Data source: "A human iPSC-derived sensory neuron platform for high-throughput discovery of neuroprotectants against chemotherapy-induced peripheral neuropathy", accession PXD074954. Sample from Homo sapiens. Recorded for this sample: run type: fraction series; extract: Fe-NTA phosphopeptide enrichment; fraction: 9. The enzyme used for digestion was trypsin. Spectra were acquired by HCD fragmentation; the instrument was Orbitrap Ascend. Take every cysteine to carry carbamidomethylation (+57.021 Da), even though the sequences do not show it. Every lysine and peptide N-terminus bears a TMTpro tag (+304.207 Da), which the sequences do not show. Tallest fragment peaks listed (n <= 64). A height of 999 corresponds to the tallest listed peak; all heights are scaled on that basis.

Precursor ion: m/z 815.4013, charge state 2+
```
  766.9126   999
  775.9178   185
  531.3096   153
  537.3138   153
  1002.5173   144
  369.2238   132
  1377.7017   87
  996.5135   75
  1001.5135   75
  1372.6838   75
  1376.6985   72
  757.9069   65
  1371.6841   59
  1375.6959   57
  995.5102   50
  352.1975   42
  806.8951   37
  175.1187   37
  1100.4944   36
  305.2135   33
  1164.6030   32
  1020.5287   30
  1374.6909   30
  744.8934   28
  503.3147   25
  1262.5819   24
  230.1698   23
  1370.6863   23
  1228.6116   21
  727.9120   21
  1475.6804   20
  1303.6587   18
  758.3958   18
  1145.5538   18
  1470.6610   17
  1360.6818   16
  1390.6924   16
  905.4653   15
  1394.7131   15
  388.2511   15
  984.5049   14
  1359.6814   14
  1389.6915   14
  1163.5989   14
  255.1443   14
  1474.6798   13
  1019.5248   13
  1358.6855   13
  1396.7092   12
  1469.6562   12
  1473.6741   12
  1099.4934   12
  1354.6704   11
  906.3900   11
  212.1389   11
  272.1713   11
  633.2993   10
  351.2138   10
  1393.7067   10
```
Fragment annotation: 175.12 y1, 255.14 y2-NH3, 272.17 y2, 305.21 tag ion, 351.21 y3-H2O, 352.20 y3-NH3, 369.22 y3, 503.31 a2, 531.31 b2, 537.31 y5, 806.90 p-NH3++, 995.51 b8-H3PO4, 1001.51 y11-H3PO4, 1099.49 y11, 1163.60 b10-H3PO4
Leading candidate: PEPPGSGS[+79.9663]PAPPR, 0.75; PEPPGS[+79.9663]GSPAPPR, 0.10
The doubt is over which residue is modified.
Protein: G patch domain-containing protein 8 (GPATCH8, Q9UKJ3)
Residues: 733-745
Protein's organism: Homo sapiens
Neutral mass: 1628.788 Da